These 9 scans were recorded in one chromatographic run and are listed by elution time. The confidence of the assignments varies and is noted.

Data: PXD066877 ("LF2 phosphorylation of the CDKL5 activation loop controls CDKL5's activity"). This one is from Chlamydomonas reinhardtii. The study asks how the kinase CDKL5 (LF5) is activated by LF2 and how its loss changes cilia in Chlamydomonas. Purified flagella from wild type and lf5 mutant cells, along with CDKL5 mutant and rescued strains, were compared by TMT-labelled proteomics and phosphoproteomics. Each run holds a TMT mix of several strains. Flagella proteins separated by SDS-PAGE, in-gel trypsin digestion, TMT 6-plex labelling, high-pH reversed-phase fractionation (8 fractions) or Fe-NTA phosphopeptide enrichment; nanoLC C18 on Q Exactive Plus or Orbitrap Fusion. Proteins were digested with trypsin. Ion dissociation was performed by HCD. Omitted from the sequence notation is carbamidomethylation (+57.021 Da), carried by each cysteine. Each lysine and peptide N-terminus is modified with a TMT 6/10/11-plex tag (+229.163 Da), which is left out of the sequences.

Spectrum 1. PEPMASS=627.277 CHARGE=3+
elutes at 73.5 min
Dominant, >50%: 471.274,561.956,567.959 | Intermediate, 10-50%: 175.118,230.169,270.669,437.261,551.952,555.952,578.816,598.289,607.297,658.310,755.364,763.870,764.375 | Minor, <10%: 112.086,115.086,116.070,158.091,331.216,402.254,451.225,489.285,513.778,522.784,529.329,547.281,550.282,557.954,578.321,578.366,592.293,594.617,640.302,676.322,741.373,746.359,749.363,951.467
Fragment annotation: 112.086 [immonium R-NH3], 158.091 [y1-NH3], 175.118 [y1], 230.169 [whole tag], 331.216 [b1], 402.254 [b2], 451.225 [y8-H3PO4^2], 471.274 [b3-H3PO4], 513.778 [b8-H3PO4^2], 594.617 [precursor-H3PO4^3], 607.297 [y11-H3PO4^2], 658.310 [y6-H3PO4]
Rank 1: TAS[Phospho]PTNSRPSS[Phospho]TER, unlikely, 30%; else TAS[Phospho]PTNSRPS[Phospho]STER, unlikely, 25%; else TAS[Phospho]PTNS[Phospho]RPSSTER, unlikely, 15%; else TAS[Phospho]PTNSRPSST[Phospho]ER, unlikely, 10%
The site of the modification is ambiguous.

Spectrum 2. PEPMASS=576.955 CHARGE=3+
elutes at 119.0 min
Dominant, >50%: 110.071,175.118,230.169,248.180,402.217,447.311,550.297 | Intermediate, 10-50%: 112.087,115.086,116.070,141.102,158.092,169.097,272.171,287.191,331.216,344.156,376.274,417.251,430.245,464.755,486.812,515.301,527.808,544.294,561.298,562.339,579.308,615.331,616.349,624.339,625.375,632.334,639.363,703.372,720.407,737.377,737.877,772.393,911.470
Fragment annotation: 112.087 [immonium R-NH3], 158.092 [y1-NH3], 175.118 [y1], 230.169 [whole tag], 287.191 [b1], 344.156 [y3-NH3], 402.217 [b2], 430.245 [b6^2], 464.755 [b7-H3PO4^2], 515.301 [b3], 544.294 [precursor-H3PO4^3], 561.298 [y5], 579.308 [b10-H3PO4^2], 615.331 [y12-H3PO4^2], 616.349 [b4], 632.334 [y6], 772.393 [y8-H3PO4]
Rank 1: GDLTSRS[Phospho]AASLGER, probable, 95%; else GDLTS[Phospho]RSAASLGER, unlikely, 5%
The site of the modification is ambiguous.
PTMs: phosphorylation on S7
Taxon: Chlamydomonas reinhardtii

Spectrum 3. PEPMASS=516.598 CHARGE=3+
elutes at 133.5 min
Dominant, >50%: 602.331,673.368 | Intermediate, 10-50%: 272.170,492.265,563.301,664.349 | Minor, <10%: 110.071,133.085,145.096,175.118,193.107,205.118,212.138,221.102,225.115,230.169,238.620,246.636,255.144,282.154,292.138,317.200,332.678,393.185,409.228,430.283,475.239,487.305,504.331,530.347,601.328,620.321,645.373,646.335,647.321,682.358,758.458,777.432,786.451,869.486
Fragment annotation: 110.071 [immonium H], 175.118 [y1], 205.118 [y3^2], 230.169 [whole tag], 246.636 [y4-H3PO4^2], 255.144 [y2-NH3], 272.170 [y2], 282.154 [y5-H3PO4^2], 317.200 [b1], 332.678 [y6-H3PO4^2], 409.228 [y3], 430.283 [b2], 487.305 [b3], 492.265 [y4-H3PO4], 563.301 [y5-H3PO4], 602.331 [b4], 645.373 [a5], 664.349 [y6-H3PO4], 673.368 [b5], 758.458 [a6], 777.432 [y7-H3PO4], 786.451 [b6], 869.486 [b7-H2O]
Rank 1: SLGDALTAT[Phospho]HPR, confident, 99%
PTMs: phosphorylation on T9
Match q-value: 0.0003
Taxon: Chlamydomonas reinhardtii

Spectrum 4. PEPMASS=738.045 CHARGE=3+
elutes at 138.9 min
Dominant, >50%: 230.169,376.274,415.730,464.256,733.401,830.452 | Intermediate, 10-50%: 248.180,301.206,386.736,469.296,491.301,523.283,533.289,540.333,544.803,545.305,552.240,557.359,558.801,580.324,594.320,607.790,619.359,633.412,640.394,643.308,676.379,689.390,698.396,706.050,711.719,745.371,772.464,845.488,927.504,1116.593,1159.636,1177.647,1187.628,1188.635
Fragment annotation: 230.169 [whole tag], 376.274 [y1], 386.736 [b5-H3PO4^2], 415.730 [y7^2], 464.256 [y8^2], 491.301 [y2], 523.283 [b8-H3PO4^2], 545.305 [y3-NH3], 558.801 [b9-H3PO4^2], 594.320 [b10-H3PO4^2], 607.790 [b9^2], 619.359 [y4], 643.308 [b10^2], 676.379 [y5], 733.401 [y6], 772.464 [b5-H3PO4], 830.452 [y7], 927.504 [y8], 1116.593 [b9-H3PO4], 1187.628 [b10-H3PO4], 1188.635 [b10-H3PO4 13C]
Rank 1: FVRGT[Phospho]ESGAAPPGGGADK, likely, 80%; else FVRGTES[Phospho]GAAPPGGGADK, unlikely, 15%
The site of the modification is ambiguous.
Taxon: Chlamydomonas reinhardtii

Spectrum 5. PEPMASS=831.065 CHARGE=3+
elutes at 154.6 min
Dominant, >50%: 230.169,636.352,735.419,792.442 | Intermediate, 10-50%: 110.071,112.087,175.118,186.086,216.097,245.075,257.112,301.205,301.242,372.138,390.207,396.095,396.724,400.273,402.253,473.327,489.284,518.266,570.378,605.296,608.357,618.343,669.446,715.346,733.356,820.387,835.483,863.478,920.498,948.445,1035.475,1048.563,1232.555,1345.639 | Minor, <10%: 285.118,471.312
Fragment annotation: 112.087 [immonium R-NH3], 175.118 [y1], 186.086 [internal GQ], 216.097 [internal QS], 230.169 [whole tag], 301.205 [b1], 390.207 [y3], 402.253 [b2], 489.284 [b3], 518.266 [y4], 605.296 [y5], 608.357 [a4], 618.343 [b4-H2O], 636.352 [b4], 715.346 [y6-H2O], 733.356 [y6], 735.419 [b5], 792.442 [b6], 820.387 [y7], 835.483 [a7], 863.478 [b7], 920.498 [b8], 948.445 [y8], 1035.475 [y9], 1048.563 [b9], 1232.555 [y11-H3PO4], 1345.639 [y12-H3PO4]
Rank 1: ATSFVGAGQLS[Phospho]QSQSQSQSQR, probable, 90%; else ATSFVGAGQLSQS[Phospho]QSQSQSQR, unlikely, 5%
The site of the modification is ambiguous.
PTMs: phosphorylation on S11
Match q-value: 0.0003
Taxon: Chlamydomonas reinhardtii

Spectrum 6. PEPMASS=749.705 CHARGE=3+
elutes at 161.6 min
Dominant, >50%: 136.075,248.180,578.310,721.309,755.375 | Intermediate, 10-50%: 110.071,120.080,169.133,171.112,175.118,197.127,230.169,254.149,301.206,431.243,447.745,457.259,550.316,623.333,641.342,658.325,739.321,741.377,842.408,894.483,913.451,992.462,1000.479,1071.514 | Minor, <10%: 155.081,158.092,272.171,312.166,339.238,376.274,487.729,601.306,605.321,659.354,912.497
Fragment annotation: 155.081 [internal PG], 158.092 [y1-NH3], 169.133 [internal PV-CO], 171.112 [internal GL], 175.118 [y1], 197.127 [internal PV], 230.169 [whole tag], 254.149 [internal PVG], 272.171 [y2], 301.206 [b1], 312.166 [y3-NH3], 457.259 [b3-H3PO4], 601.306 [y7], 641.342 [b5-H3PO4], 658.325 [y8], 721.309 [b5-H2O], 739.321 [b5], 755.375 [y9], 842.408 [y10], 894.483 [b8-H3PO4], 913.451 [y11], 992.462 [b8], 1000.479 [y12], 1071.514 [y13]
Rank 1: ASS[Phospho]PSPVGLAASASPGGGSAGPR, likely, 80%; else AS[Phospho]SPSPVGLAASASPGGGSAGPR, unlikely, 20%
The site of the modification is ambiguous.
Taxon: Chlamydomonas reinhardtii

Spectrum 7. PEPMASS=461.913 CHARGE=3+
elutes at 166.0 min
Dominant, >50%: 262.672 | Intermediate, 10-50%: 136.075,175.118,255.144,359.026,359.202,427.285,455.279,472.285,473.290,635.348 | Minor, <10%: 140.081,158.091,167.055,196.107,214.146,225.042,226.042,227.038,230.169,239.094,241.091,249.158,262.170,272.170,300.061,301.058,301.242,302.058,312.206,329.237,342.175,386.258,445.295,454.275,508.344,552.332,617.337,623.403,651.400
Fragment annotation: 136.075 [immonium Y], 158.091 [y1-NH3], 175.118 [y1], 230.169 [whole tag], 255.144 [y2-NH3], 272.170 [y2], 301.242 [a1], 329.237 [b1], 342.175 [y3-NH3], 359.202 [y3], 386.258 [b2], 454.275 [y4-H2O], 455.279 [b3-H3PO4], 472.285 [y4], 552.332 [b4-H3PO4], 617.337 [y5-H2O], 635.348 [y5], 651.400 [b5-H3PO4]
Rank 1: VGS[Phospho]PVYLSPR, confident, 99%
PTMs: phosphorylation on S3
Taxon: Chlamydomonas reinhardtii

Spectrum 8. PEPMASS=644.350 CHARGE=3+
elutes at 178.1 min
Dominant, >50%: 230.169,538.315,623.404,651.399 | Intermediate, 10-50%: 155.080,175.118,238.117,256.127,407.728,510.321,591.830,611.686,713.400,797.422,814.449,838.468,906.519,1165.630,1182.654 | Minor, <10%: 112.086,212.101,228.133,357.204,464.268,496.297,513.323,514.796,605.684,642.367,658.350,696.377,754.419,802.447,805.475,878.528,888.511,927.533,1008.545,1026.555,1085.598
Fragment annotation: 112.086 [immonium R-NH3], 155.080 [internal PG], 175.118 [y1], 212.101 [internal PN], 228.133 [internal NI], 230.169 [whole tag], 238.117 [internal PGT-H2O], 256.127 [internal PGT], 357.204 [y6-H3PO4^2], 407.728 [y7-H3PO4^2], 464.268 [y8-H3PO4^2], 510.321 [a3], 513.323 [y4-H3PO4], 514.796 [y9-H3PO4^2], 538.315 [b3], 591.830 [y11-H3PO4^2], 611.686 [precursor-H3PO4^3], 623.404 [a4], 642.367 [y5-H3PO4], 651.399 [b4], 713.400 [y6-H3PO4], 805.475 [b6], 814.449 [y7-H3PO4], 878.528 [a7], 888.511 [b7-H2O], 906.519 [b7], 927.533 [y8-H3PO4], 1085.598 [y10-H3PO4], 1182.654 [y11-H3PO4]
Rank 1: PPNIPGTLTAES[Phospho]LRR, confident, 98%
PTMs: phosphorylation on S12
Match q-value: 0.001
Taxon: Chlamydomonas reinhardtii

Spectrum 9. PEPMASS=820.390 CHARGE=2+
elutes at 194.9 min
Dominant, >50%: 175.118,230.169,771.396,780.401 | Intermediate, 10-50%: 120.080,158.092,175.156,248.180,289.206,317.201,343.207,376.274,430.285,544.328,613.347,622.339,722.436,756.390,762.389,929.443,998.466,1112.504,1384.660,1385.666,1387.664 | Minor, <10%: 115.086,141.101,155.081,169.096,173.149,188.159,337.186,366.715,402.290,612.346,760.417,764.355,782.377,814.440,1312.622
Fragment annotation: 120.080 [immonium F], 158.092 [y1-NH3], 175.118 [y1], 230.169 [whole tag], 289.206 [a1], 317.201 [b1], 402.290 [a2], 430.285 [b2], 544.328 [b3], 613.347 [b4-H3PO4], 760.417 [b5-H3PO4], 771.396 [precursor-H3PO4^2], 782.377 [y7], 1112.504 [y10-H3PO4]
Rank 1: SINS[Phospho]FASSFSQR, confident, 99%
PTMs: phosphorylation on S4
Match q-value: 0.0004
Taxon: Chlamydomonas reinhardtii